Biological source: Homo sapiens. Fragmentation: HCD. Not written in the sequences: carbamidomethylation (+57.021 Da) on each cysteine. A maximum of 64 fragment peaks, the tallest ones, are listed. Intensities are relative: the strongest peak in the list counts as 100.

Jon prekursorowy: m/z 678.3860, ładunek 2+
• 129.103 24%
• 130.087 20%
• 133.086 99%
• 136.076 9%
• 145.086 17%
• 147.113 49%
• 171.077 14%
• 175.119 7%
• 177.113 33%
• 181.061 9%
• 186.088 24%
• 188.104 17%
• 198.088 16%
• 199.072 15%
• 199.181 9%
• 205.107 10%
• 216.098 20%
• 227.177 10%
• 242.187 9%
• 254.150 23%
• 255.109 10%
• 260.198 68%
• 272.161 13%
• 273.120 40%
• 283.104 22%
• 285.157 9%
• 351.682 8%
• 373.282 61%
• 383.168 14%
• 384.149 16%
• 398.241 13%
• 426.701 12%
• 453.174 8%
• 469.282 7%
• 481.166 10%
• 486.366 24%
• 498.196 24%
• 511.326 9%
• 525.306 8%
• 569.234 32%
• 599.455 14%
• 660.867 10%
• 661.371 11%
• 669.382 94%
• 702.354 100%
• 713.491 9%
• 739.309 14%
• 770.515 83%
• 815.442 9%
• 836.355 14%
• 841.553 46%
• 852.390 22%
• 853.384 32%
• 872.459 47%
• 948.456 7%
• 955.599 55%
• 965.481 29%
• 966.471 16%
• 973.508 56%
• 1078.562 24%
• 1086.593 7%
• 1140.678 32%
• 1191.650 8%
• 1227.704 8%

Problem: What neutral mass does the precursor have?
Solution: The value is 1354.757 Da, the product of (m/z − 1.00728) and 2.

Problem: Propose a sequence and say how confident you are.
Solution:
1. QSGQNAGNLIILK - 0.99

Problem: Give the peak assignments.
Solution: 129.103 [y1-H2O+], 130.087 [y1-NH3+], 147.113 [y1+], 186.088 [int. GQ], 188.104 [a2+], 198.088 [b2-H2O+], 199.072 [b2-NH3+], 199.181 [int. LI-CO], 216.098 [b2+], 227.177 [int. LI], 242.187 [y2-H2O+], 255.109 [b3-H2O+], 260.198 [y2+], 273.120 [b3+], 285.157 [int. GNL], 373.282 [y3+], 383.168 [b4-H2O+], 384.149 [b4-NH3+], 398.241 [int. GNLI], 486.366 [y4+], 498.196 [b5-NH3+], 569.234 [b6-NH3+], 599.455 [y5+], 669.382 [precursor-H2O++], 713.491 [y6+], 739.309 [b8-H2O+], 770.515 [y7+], 841.553 [y8+], 852.390 [b9-H2O+], 853.384 [b9-NH3+], 955.599 [y9+], 965.481 [b10-H2O+], 966.471 [b10-NH3+], 1078.562 [b11-H2O+], 1140.678 [y11+], 1191.650 [b12-H2O+], 1227.704 [y12+]

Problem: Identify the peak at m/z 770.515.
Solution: m/z 770.515 is assigned as y7+, that is, the last 7 residues (GNLIILK), charge 1+.

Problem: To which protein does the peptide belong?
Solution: Protocadherin alpha-C2 (PCDHAC2, Q9Y5I4), residues 835 to 847.